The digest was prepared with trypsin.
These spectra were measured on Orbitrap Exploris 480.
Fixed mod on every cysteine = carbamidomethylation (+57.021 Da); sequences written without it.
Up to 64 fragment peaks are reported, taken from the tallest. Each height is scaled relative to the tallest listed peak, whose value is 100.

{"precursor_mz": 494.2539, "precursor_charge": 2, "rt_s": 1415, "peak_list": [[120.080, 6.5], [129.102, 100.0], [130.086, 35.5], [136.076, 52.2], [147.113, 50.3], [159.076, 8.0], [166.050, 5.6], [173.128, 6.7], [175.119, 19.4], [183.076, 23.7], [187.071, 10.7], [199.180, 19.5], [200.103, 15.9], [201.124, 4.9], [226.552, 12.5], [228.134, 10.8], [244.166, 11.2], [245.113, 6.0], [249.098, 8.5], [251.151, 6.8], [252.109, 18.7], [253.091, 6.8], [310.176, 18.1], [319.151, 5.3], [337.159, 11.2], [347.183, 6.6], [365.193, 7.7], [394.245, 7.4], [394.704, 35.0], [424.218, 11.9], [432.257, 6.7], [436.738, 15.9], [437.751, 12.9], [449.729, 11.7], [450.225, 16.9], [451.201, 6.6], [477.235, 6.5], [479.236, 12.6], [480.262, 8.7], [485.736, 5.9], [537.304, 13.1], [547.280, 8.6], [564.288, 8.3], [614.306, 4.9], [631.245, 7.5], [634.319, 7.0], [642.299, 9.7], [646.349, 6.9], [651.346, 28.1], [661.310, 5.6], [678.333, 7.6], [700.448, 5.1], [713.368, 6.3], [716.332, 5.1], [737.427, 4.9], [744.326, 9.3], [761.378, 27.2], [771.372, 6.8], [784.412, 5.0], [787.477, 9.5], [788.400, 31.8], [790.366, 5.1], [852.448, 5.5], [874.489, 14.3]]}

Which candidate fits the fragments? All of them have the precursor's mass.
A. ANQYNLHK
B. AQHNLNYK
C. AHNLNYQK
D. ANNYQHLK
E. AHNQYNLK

Selected: B, AQHNLNYK. Looking at matched b and y ions, we get 1 for A, 12 for B, 1 for C, 1 for D and 3 for E.

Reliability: 0.99
Fragment annotation: 147.113 = y1, 310.176 = y2, 424.218 = y3, 537.304 = y4, 651.346 = y5, 788.400 = y6, 394.704 = y6++, 200.103 = b2, 337.159 = b3, 451.201 = b4, 564.288 = b5, 678.333 = b6, 129.102 = y1-H2O, 130.086 = y1-NH3, 634.319 = y5-NH3, 771.372 = y6-NH3, 450.225 = y7-NH3++, 183.076 = b2-NH3, 319.151 = b3-H2O, 661.310 = b6-NH3, 485.736 = p-NH3++, 228.134 = internal-NL, 252.109 = internal-HN, 365.193 = internal-HNL, 479.236 = internal-HNLN, 136.076 = imm(Y)